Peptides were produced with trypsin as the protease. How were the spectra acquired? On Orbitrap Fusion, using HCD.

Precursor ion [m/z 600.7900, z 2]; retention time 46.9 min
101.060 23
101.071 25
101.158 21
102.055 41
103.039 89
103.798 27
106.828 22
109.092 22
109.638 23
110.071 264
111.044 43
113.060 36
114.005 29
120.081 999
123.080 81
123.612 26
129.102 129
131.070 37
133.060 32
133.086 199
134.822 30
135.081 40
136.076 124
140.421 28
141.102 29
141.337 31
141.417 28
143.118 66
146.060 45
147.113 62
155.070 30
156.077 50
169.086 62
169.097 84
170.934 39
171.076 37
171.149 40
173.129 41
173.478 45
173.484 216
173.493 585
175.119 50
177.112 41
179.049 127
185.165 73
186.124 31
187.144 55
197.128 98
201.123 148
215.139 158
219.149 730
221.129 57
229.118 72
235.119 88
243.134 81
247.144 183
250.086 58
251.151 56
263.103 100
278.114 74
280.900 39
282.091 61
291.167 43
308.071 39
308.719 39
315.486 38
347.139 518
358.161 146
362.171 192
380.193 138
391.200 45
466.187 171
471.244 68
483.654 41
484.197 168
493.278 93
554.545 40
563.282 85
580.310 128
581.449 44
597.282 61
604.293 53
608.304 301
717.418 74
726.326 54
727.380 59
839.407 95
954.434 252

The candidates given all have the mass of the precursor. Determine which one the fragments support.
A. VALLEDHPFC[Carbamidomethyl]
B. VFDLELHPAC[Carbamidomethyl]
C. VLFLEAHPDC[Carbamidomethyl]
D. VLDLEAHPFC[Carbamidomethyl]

Candidate B, VFDLELHPAC[Carbamidomethyl]. b and y ions matched: 1 for A, 11 for B, 1 for C and 1 for D.

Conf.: 0.99
Fragment assignments: 102.06 (imm. E), 110.07 (imm. H), 120.08 (imm. F), 141.10 (int(PA-28)), 169.10 (int(PA)), 179.05 (y1), 201.12 (int(DL-28)), 215.14 (int(LE-28)), 219.15 (a2), 229.12 (int(DL)), 235.12 (int(HP)), 243.13 (int(LE)), 247.14 (b2), 250.09 (y2), 251.15 (int(LH)), 263.10 (int(FD)), 347.14 (y3), 358.16 (int(DLE)), 362.17 (b3), 380.19 (int(ELH)), 466.19 (y4-18), 471.24 (int(DLEL)), 484.20 (y4), 493.28 (int(LELH)), 597.28 (y5), 604.29 (b5), 726.33 (y6), 839.41 (y7), 954.43 (y8)